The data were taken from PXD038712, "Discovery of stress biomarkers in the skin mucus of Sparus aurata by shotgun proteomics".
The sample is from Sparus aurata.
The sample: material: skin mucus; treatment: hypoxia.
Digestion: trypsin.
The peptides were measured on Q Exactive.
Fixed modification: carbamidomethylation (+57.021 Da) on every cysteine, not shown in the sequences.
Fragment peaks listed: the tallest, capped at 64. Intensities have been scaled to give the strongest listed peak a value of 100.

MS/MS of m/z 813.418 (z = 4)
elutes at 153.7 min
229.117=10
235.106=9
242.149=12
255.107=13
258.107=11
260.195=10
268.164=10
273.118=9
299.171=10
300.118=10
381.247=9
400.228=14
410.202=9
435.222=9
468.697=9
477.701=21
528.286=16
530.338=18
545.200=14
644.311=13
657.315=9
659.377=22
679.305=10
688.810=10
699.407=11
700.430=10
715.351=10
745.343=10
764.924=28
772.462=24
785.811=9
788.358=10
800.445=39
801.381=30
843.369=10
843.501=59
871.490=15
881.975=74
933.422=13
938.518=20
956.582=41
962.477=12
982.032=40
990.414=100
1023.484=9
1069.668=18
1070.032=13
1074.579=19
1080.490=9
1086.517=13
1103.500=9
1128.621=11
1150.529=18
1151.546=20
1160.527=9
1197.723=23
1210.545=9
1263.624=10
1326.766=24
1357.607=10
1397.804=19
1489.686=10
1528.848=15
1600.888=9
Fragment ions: {"y2 +LK": 260.195, "y4 +NR": 530.338, "y5 +E": 659.377, "y6 +L": 772.462, "y7 +A": 843.501, "y8 +I": 956.582, "y9 +L": 1069.668, "y10 +Q": 1197.723, "y11 +E": 1326.766, "y12 +A": 1397.804, "y12++": 699.407, "y13 +M": 1528.848, "y13++": 764.924, "y14++ +A": 800.445, "y15++ +Y": 881.975, "y16++ +L": 938.518, "y17++ +S": 982.032, "y19++ +GQ": 1074.579, "b6": 657.315, "b7 +M": 788.358, "b9 +SD": 990.414, "b10 +L": 1103.500, "b11 +G": 1160.527, "b3-H2O": 300.118, "b13-H2O": 1357.607, "b13-H2O++": 679.305, "DL internal": 229.117, "YA internal": 235.106, "QL internal": 242.149, "GQS-H2O internal": 255.107, "EQ internal": 258.107, "GQS internal": 273.118, "LGQ internal": 299.171, "SLYA internal": 435.222, "PNMSD internal": 545.200}
Leading candidate: [Acetyl]-STSKPNMSDLGQSLYAMAEQLIALENRLK, 99%
Formula: C139H232N38O47S2
Calculated monoisotopic mass: 3249.6373 Da
Intensity explained: 68%
Backbone bonds with an ion: 20 of 28
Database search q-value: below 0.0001
Observed mass: 3249.643 Da